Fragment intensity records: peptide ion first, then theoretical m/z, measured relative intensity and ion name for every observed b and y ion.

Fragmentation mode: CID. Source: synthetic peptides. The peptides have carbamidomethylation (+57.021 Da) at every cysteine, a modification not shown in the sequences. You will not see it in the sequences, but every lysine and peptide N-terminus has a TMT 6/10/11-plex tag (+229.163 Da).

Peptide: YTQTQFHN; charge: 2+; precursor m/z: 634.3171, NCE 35
```
270.120/11 "y2"
393.234/4 "b1"
417.188/14 "y3"
494.281/3 "b2"
545.247/7 "y4"
568.290/100 "b7++"
622.340/9 "b3"
646.294/2 "y5"
723.387/6 "b4"
851.446/36 "b5"
875.401/3 "y7"
998.514/71 "b6"
```

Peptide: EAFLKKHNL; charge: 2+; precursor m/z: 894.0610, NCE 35
```
359.213/7 "b1"
383.204/2 "y3"
430.250/5 "b2"
549.363/6 "y5++"
577.318/9 "b3"
605.905/3 "y6++"
679.440/5 "y7++"
690.402/10 "b4"
702.963/22 "b6++"
714.958/44 "y8++"
740.462/16 "y4"
771.492/55 "b7++"
828.514/100 "b8++"
1047.660/13 "b5"
1097.719/14 "y5"
1210.804/8 "y6"
1357.872/6 "y7"
1404.918/5 "b6"
1428.909/7 "y8"
```

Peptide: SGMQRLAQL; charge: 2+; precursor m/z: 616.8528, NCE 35
```
260.160/3 "y2"
317.202/8 "b1"
331.198/2 "y3"
364.724/1 "y6++"
374.224/4 "b2"
395.216/20 "b5++"
430.245/3 "y7++"
444.282/5 "y4"
451.758/11 "b6++"
487.276/21 "b7++"
505.264/15 "b3"
551.305/100 "b8++"
600.383/14 "y5"
633.323/7 "b4"
728.441/4 "y6"
789.424/3 "b5"
859.482/3 "y7"
902.508/2 "b6"
916.503/11 "y8"
973.545/5 "b7"
```

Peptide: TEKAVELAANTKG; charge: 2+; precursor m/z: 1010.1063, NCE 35
```
331.218/5 "b1"
395.735/2 "y6++"
433.297/23 "y2"
452.277/4 "y7++"
460.260/9 "b2"
534.345/23 "y3"
558.837/9 "b6++"
566.332/4 "y9++"
601.851/2 "y10++"
615.379/7 "b7++"
648.388/33 "y4"
650.897/9 "b8++"
686.416/11 "b9++"
719.425/51 "y5"
743.438/5 "b10++"
780.480/54 "y11++"
790.462/51 "y6"
793.961/14 "b11++"
817.518/51 "b3"
845.001/35 "y12++"
888.555/56 "b4"
903.546/67 "y7"
972.590/100 "b12++"
987.624/70 "b5"
1032.589/37 "y8"
1116.667/60 "b6"
1131.657/30 "y9"
1202.694/39 "y10"
1229.751/39 "b7"
1300.788/37 "b8"
1371.825/23 "b9"
1485.868/19 "b10"
1559.952/12 "y11"
1586.915/9 "b11"
1688.995/4 "y12"
```

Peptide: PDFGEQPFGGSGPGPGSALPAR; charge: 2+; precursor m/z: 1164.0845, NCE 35
```
343.209/5 "y3"
442.250/50 "b2"
456.293/5 "y4"
527.330/3 "y5"
562.296/1 "y13++"
589.318/12 "b3"
590.807/3 "y14++"
614.362/3 "y6"
646.340/11 "b4"
671.383/2 "y7"
768.436/14 "y8"
775.382/47 "b5"
776.897/2 "y17++"
825.458/5 "y9"
841.418/1 "y18++"
903.441/74 "b6"
922.510/24 "y10"
943.463/2 "y20++"
979.532/26 "y11"
1000.494/5 "b7"
1066.564/12 "y12"
1123.585/15 "y13"
1147.562/11 "b8"
1180.607/23 "y14"
1204.584/10 "b9"
1261.605/11 "b10"
1327.675/8 "y15"
1348.637/16 "b11"
1405.659/17 "b12"
1424.728/100 "y16"
1502.711/2 "b13"
1552.787/25 "y17"
1559.733/10 "b14"
1681.829/4 "y18"
1713.807/3 "b16"
1738.851/18 "y19"
1800.839/3 "b17"
1871.876/6 "b18"
1885.919/46 "y20"
1984.960/17 "b19"
```

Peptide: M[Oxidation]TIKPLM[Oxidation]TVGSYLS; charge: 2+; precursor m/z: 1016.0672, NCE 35
```
377.206/1 "b1"
478.253/2 "b2"
591.337/7 "b3"
625.319/2 "y6"
653.387/6 "b7++"
703.911/12 "b8++"
726.367/1 "y7"
753.445/18 "b9++"
781.956/12 "b10++"
825.472/33 "b11++"
827.968/1 "y13++"
873.402/2 "y8"
907.004/58 "b12++"
948.595/30 "b4"
963.546/100 "b13++"
1083.539/7 "y10"
1158.732/6 "b6"
1305.767/2 "b7"
1406.815/1 "b8"
1440.797/7 "y11"
1505.884/1 "b9"
1553.881/1 "y12"
1654.929/2 "y13"
1813.000/1 "b12"
```

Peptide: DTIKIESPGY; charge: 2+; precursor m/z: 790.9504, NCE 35
```
336.155/11 "y3"
345.197/11 "b1"
423.187/4 "y4"
446.245/5 "b2"
515.339/25 "b5++"
559.329/6 "b3"
579.860/100 "b6++"
623.376/74 "b7++"
665.314/1 "y6"
671.903/4 "b8++"
700.414/32 "b9++"
916.587/9 "b4"
1022.572/9 "y7"
1029.671/8 "b5"
1135.656/4 "y8"
1158.714/18 "b6"
1236.704/12 "y9"
1245.745/15 "b7"
```

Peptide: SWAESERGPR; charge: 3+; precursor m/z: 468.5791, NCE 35
```
175.119/7 "y1"
243.151/25 "y4++"
272.172/3 "y2"
307.672/2 "y5++"
317.202/4 "b1"
329.193/19 "y3"
351.188/100 "y6++"
415.709/2 "y7++"
451.228/8 "y8++"
485.294/3 "y4"
503.282/13 "b2"
538.272/8 "b7++"
544.268/10 "y9++"
566.783/6 "b8++"
574.319/31 "b3"
614.337/8 "y5"
615.309/19 "b9++"
701.369/1 "y6"
703.361/44 "b4"
790.393/3 "b5"
901.449/2 "y8"
919.436/7 "b6"
```

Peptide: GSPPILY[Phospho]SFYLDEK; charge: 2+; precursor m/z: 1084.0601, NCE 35
```
374.224/19 "b2"
376.276/19 "y1"
471.276/6 "b3"
505.318/50 "y2"
568.329/2 "b4"
620.345/13 "y3"
681.413/20 "b5"
687.315/1 "y8++"
733.429/16 "y4"
794.497/11 "b6"
800.399/2 "y10++"
848.925/8 "y11++"
896.493/16 "y5"
897.452/35 "y12++"
940.968/5 "y13++"
1037.527/11 "b7"
1043.561/100 "y6"
1124.559/2 "b8"
1130.593/13 "y7"
1271.627/6 "b9"
1373.623/10 "y8"
1434.691/9 "b10"
1486.707/20 "y9"
1547.775/11 "b11"
1599.791/4 "y10"
1662.802/27 "b12"
1696.844/19 "y11"
1791.844/6 "b13"
1793.896/41 "y12"
1880.928/3 "y13"
```

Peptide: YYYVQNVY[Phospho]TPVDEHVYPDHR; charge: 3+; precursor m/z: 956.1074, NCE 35
```
312.178/21 "y2"
393.234/2 "b1"
462.228/2 "y7++"
524.258/11 "y4"
526.749/5 "y8++"
556.297/3 "b2"
584.263/4 "y9++"
682.323/10 "y11++"
687.321/18 "y5"
719.360/6 "b3"
732.847/3 "y12++"
786.389/7 "y6"
818.429/9 "b4"
854.362/2 "y13++"
903.896/3 "y14++"
923.448/100 "y7"
946.487/7 "b5"
1040.966/18 "b14++"
1052.491/5 "y8"
1060.530/8 "b6"
1074.481/1 "y17++"
1090.501/32 "b15++"
1159.599/7 "b7"
1167.518/3 "y9"
1172.032/40 "b16++"
1220.559/1 "b17++"
1237.544/2 "y19++"
1278.072/71 "b18++"
1346.602/8 "b19++"
1363.639/5 "y11"
1402.628/5 "b8"
1503.676/6 "b9"
1699.797/3 "b11"
1707.716/1 "y13"
1814.824/6 "b12"
1943.867/2 "b13"
```

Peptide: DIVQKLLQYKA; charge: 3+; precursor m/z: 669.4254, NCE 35
```
345.197/26 "b1"
447.313/19 "y2"
458.281/17 "b2"
521.837/41 "b5++"
557.350/16 "b3"
578.379/100 "b6++"
610.376/41 "y3"
634.921/90 "b7++"
661.434/8 "y7++"
685.408/19 "b4"
698.950/71 "b8++"
725.463/15 "y8++"
738.435/45 "y4"
774.997/36 "y9++"
780.482/14 "b9++"
831.540/54 "y10++"
851.519/38 "y5"
964.603/16 "y6"
1042.666/2 "b5"
1155.750/4 "b6"
1268.834/3 "b7"
1396.893/3 "b8"
1559.956/1 "b9"
```